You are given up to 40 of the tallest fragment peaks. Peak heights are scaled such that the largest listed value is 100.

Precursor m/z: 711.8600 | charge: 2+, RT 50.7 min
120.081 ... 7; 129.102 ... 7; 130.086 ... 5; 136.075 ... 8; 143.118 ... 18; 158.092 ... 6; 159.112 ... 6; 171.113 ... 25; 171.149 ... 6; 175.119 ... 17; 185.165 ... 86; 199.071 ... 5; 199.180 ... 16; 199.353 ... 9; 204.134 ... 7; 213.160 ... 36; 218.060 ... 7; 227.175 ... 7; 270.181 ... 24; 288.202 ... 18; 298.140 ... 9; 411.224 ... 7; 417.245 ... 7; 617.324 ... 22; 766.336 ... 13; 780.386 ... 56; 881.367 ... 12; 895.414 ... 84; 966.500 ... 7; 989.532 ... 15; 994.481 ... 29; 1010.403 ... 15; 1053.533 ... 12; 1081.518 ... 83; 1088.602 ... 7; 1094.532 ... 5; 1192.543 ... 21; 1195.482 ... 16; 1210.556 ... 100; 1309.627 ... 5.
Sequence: LVESVDYAEELR
Reliability: almost certain, 99%
Could also be: n/a
Elemental formula: C62H99N15O23; Monoisotopic mass: 1421.7038 Da; Error: +1.1 ppm; Bond coverage: 10 of 11; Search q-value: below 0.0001; From protein: Putative DNAj (Hsp40) homolog, subfamily C, member (G4V985); Location: 167-178; Observed mass: 1421.705 Da
Ions assigned: 136.08 Y immonium, 158.09 y1-17, 175.12 y1, 185.17 a2, 213.16 b2, 288.20 y2, 411.22 b4-18, 417.25 y3, 617.32 y5, 780.39 y6, 895.41 y7, 994.48 y8, 1081.52 y9, 1192.54 y10-18, 1210.56 y10, 1309.63 y11
Probably mixed in: LLNAEDAFDEER, 2+, precursor 711.33. Ions: 227.18 b2, 766.34 y6, 881.37 y7, 1010.40 y8, 1195.48 y10

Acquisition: The analysed material came from Schistosoma mansoni. Conditions of this sample: material: esophageal fragment of adult worm; time: adult, 45 days after mouse infection. Digestion was done with trypsin. What were the spectra measured on? Q Exactive HF.